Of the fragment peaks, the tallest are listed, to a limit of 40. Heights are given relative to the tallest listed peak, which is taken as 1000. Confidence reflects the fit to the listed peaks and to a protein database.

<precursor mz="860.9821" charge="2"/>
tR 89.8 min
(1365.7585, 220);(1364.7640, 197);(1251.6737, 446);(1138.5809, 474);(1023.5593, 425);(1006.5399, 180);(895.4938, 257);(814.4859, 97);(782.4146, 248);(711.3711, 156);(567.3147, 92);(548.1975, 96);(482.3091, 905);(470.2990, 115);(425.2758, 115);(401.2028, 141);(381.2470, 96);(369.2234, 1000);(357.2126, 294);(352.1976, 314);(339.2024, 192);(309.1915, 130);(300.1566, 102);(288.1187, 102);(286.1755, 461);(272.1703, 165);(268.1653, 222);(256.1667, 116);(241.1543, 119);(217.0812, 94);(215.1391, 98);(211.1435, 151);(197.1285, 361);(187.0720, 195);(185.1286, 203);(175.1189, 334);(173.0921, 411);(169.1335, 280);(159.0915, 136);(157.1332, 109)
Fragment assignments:
int(AL-CO): 157.1332
b2+: 173.0921
y1+: 175.1189
int(AL): 185.1286
int(LP): 211.1435
int(ALA): 256.1667
b3-H2O+: 268.1653
y2+: 272.1703
b3+: 286.1755
b4-H2O+: 339.2024
y3-NH3+: 352.1976
b4+: 357.2126
y3+: 369.2234
b5+: 470.2990
y4+: 482.3091
y6+: 711.3711
y7+: 782.4146
y8+: 895.4938
y9-NH3+: 1006.5399
y9+: 1023.5593
y10+: 1138.5809
y11+: 1251.6737
y12+: 1364.7640
y12+ isotope: 1365.7585
Shortlist:
  TALALLDQLANDLPPR, 99%
Explained intensity: 77%
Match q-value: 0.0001
Protein match: Importin subunit beta-4 (MMYC01_200851, A0A175WGT3)
Position in protein: 324-339
Measured neutral mass: 1719.950 Da

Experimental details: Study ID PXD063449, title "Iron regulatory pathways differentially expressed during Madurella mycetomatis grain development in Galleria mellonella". The sample was sourced from Madurella mycetomatis. Sample details: strain: MM55; material: mycelia; treatment: iron limitation; time: 7 days; medium: iron-deplete yeast nitrogen base with glucose and glutamine, pH 6.5; extract: SDS lysate, FASP tryptic digest. Proteins were digested with trypsin. MS/MS on Q Exactive, fragmentation by HCD.